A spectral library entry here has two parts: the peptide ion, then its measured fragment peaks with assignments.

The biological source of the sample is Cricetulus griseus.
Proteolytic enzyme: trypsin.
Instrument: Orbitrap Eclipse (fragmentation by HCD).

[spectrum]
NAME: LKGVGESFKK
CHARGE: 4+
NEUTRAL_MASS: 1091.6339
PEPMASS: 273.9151
129.102 : 100% y1-H2O
185.644 : 50%
257.197 : 42% y2-H2O
509.308 : 33% y4
348.190 : 28% y6^2
321.515 : 27%
159.076 : 26%
187.071 : 17%
310.673 : 17% y5-H2O^2
141.065 : 15%
695.371 : 15% y6
175.119 : 15%
120.081 : 12% F immonium
147.113 : 12% y1
255.158 : 12% y4^2
426.236 : 12% y8^2
315.511 : 9%
422.275 : 8% y3
327.190 : 8% y9^3
157.097 : 8%
409.218 : 7%
130.086 : 7% y1-NH3
279.207 : 7%
339.186 : 6% y6-H2O^2
214.119 : 6% int GVG
163.148 : 4%
186.125 : 4%
330.177 : 4%
141.102 : 4% b3-H2O^2
342.213 : 4% int KGVG
240.169 : 4%
397.723 : 4% y7^2
348.240 : 3%
567.269 : 3%
276.171 : 3%
696.366 : 3%
257.164 : 3%
471.256 : 3%
169.097 : 3%
677.357 : 3% y6-H2O
331.174 : 3%
268.166 : 3%
267.185 : 3%
319.676 : 3% y5^2
124.039 : 3%
183.147 : 2%
262.151 : 2%
121.949 : 2%
143.564 : 2%
454.233 : 2%
1130.325 : 2%
211.143 : 2%
149.532 : 2%
129.091 : 2%
254.791 : 2%
823.866 : 2%
177.131 : 2%
123.879 : 2%
132.123 : 2%
190.035 : 2%
Est. probability: 99%

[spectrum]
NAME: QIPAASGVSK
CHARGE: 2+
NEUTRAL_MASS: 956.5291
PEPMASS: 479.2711
716.393 : 100% y8
214.155 : 74% a2
358.700 : 55% y8^2
129.102 : 46% y1-H2O
110.071 : 30%
196.144 : 26%
197.128 : 26%
590.278 : 24%
104.053 : 20%
147.112 : 20% y1
242.150 : 17% b2
129.066 : 15%
101.071 : 15% a1
136.075 : 14%
387.195 : 14%
224.138 : 13% b2-H2O
175.119 : 13%
619.338 : 12% y7
698.361 : 12%
500.285 : 12%
217.081 : 11%
120.081 : 11%
548.303 : 11% y6
130.086 : 11% y1-NH3
159.077 : 10%
808.348 : 10%
102.055 : 10%
826.338 : 10%
470.227 : 10%
715.372 : 9%
483.256 : 9% int PAASGV
519.245 : 8%
792.385 : 8%
827.361 : 8%
199.181 : 8%
517.311 : 8%
428.711 : 8%
236.648 : 7%
171.113 : 7%
173.128 : 7%
415.232 : 7%
143.082 : 7%
779.368 : 7%
820.424 : 6%
245.077 : 6%
187.071 : 6%
201.123 : 6%
730.374 : 6%
141.102 : 6%
240.134 : 6% int PAA
384.189 : 6% int PAASG
185.165 : 6%
131.118 : 6%
234.145 : 6% y2
731.354 : 6%
274.188 : 6%
169.096 : 6%
856.419 : 6%
420.217 : 6%
628.341 : 6%
461.226 : 5%
799.393 : 5%
477.266 : 5% y5
225.123 : 5% b2-NH3
Est. probability: 99%

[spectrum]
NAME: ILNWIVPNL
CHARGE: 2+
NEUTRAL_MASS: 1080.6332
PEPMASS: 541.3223
343.197 : 100% y3
212.103 : 47% int PN
414.212 : 44% int LNW
326.171 : 37% y3-NH3
527.299 : 34% b4
341.218 : 28% b3
246.144 : 26% y2
301.130 : 23% int NW
199.180 : 19% a2
280.165 : 18%
442.268 : 18% y4
499.302 : 18% a4
213.087 : 13%
626.363 : 13%
132.102 : 13% y1
227.175 : 13% b2
513.282 : 13% int NWIV
640.385 : 12% b5
722.422 : 12% b6-NH3
609.339 : 11%
229.118 : 10% y2-NH3
228.134 : 10% y2-H2O
273.136 : 9% int NW-CO
739.449 : 9% b6
300.170 : 8% int WI
612.390 : 8% a5
623.353 : 8% b5-NH3
184.108 : 7% int PN-CO
496.256 : 7%
595.359 : 6%
510.269 : 6% b4-NH3
167.081 : 5%
272.176 : 5% int WI-CO
415.221 : 5%
120.081 : 5%
581.345 : 5%
187.108 : 5%
325.188 : 5% y3-H2O
159.091 : 4% W immonium
898.865 : 4%
311.173 : 4% int VPN
482.273 : 4%
207.111 : 4%
386.217 : 4%
694.432 : 4%
200.139 : 3%
185.165 : 3%
115.085 : 3%
230.118 : 3%
399.238 : 3% int WIV
156.932 : 3%
197.127 : 3% int VP
363.487 : 3%
Est. probability: 99%

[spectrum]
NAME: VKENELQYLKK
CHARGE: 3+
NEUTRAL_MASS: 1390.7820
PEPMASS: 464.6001
357.698 : 100%
714.388 : 62%
455.243 : 56%
187.107 : 50%
484.323 : 45%
147.112 : 36% y1
551.355 : 32% y4
600.298 : 27% b5
646.860 : 26% y10^2
679.414 : 25% y5
662.388 : 25% y5-NH3
175.119 : 24%
617.337 : 23%
186.087 : 21%
275.208 : 21% y2
742.447 : 20%
169.060 : 19%
349.184 : 19%
503.296 : 17%
501.300 : 16%
582.818 : 15% y9^2
388.291 : 15% y3
573.812 : 15% y9-H2O^2
241.080 : 12%
242.665 : 12%
242.186 : 12%
298.101 : 10%
583.304 : 10%
629.356 : 9%
613.361 : 9%
799.436 : 9%
612.335 : 8%
518.295 : 8% y8^2
713.386 : 8% b6
274.188 : 8%
212.103 : 8%
792.500 : 8% y6
638.350 : 8% y10-NH3^2
343.198 : 8%
331.698 : 7% y5-NH3^2
425.902 : 7%
215.103 : 7%
158.092 : 7%
171.076 : 7%
234.146 : 7%
413.248 : 6%
661.400 : 6%
536.317 : 6%
173.128 : 6%
306.700 : 6%
299.172 : 6%
431.579 : 6% y10^3
355.126 : 6% int ENE-H2O
244.093 : 6%
373.134 : 6% int ENE
387.271 : 6%
257.197 : 6% y2-H2O
458.926 : 6% parent-NH3^3
334.687 : 6%
614.307 : 5%
242.153 : 5%
628.321 : 5%
288.202 : 5%
216.098 : 5%
Est. probability: 99%

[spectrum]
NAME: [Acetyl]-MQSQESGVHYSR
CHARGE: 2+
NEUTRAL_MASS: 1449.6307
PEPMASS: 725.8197
1149.525 : 100% y10
934.434 : 91% y8
805.392 : 89% y7
562.272 : 78% y4
302.116 : 73% b2
630.788 : 57% y11-NH3^2
425.213 : 56% y3
174.058 : 54% b1
1062.495 : 50% y9
718.362 : 43% y6
262.151 : 42% y2
717.315 : 31% parent-NH3^2
630.290 : 31% y11-H2O^2
662.358 : 30%
575.266 : 26% y10^2
646.246 : 24% b5
175.118 : 22% y1
216.098 : 21% int QS
389.149 : 20% b3
639.297 : 19% y11^2
622.274 : 19%
523.240 : 19% y9-NH3^2
621.779 : 19%
661.335 : 16% y5
717.808 : 16%
1045.480 : 15%
371.135 : 14% b3-H2O
1132.485 : 14%
916.419 : 13% y8-H2O
708.305 : 13%
201.122 : 13%
1260.543 : 13%
1151.512 : 13%
1026.418 : 13% b9
345.137 : 12% int SQE
258.107 : 11% int QE
1277.554 : 11%
198.086 : 11% int QS-H2O
517.202 : 11% b4
716.806 : 10%
244.091 : 10%
326.142 : 9%
776.351 : 9%
299.059 : 9%
327.130 : 9% int SQE-H2O
982.356 : 9%
309.117 : 8%
936.428 : 8%
639.788 : 7%
698.410 : 7%
523.733 : 7%
631.779 : 7%
1095.438 : 7%
708.791 : 7%
874.390 : 7%
1046.456 : 7%
576.262 : 7%
199.070 : 7%
1114.464 : 6%
171.075 : 6%
406.173 : 6%
1064.479 : 6%
860.403 : 6%
545.244 : 6% y4-NH3
Est. probability: 99%